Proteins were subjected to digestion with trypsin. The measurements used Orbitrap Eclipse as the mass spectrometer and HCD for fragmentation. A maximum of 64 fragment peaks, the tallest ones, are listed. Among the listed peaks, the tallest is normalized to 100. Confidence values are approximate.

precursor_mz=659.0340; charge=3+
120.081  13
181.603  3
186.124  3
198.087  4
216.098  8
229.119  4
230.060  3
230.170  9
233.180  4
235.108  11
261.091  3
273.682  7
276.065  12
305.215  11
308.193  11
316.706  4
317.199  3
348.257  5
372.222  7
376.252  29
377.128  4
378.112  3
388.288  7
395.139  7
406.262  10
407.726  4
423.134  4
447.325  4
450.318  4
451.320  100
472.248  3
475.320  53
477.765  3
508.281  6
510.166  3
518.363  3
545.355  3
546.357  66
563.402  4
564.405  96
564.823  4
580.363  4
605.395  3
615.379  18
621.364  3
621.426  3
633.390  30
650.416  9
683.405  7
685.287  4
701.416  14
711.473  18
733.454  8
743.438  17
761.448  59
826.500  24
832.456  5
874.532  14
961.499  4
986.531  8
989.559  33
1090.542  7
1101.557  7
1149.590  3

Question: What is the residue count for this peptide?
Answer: The peptide is 12 residues long.

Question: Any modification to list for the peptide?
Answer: Yes, the peptide has a TMTpro tag on the N-terminus, carbamidomethylation on C8, deamidation on N9 and a TMTpro tag on K12.

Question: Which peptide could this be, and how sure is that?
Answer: (+304.21)-AVASQLDC(+57.02)N(+0.98)FLK(+304.21)
Assignment confidence: very high
Other contenders: nothing close

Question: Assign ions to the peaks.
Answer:
451.320 y1+
564.405 y2+
711.473 y3+
826.500 y4+
986.531 y5+
1101.557 y6+
376.252 b1+
475.320 b2+
546.357 b3+
633.390 b4+
761.448 b5+
874.532 b6+
989.559 b7+
1149.590 b8+
615.379 b4-H2O+
743.438 b5-H2O+
348.257 a1+
447.325 a2+
518.363 a3+
605.395 a4+
733.454 a5+
198.087 internal-SQ-H2O
216.098 internal-SQ
229.119 internal-LD
276.065 internal-DC(+57.02)
423.134 internal-C(+57.02)N(+0.98)F
120.081 Imm-F
305.215 cleaved tag

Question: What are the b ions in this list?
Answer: b1, b2, b3, b4, b5, b6, b7 and b8.

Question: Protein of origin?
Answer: 26S proteasome regulatory subunit 10B (Psmc6, P62334), residues 186 to 197.

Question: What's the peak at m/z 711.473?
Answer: m/z 711.473 is assigned as y3+, that is, the last 3 residues (FLK), charge 1+.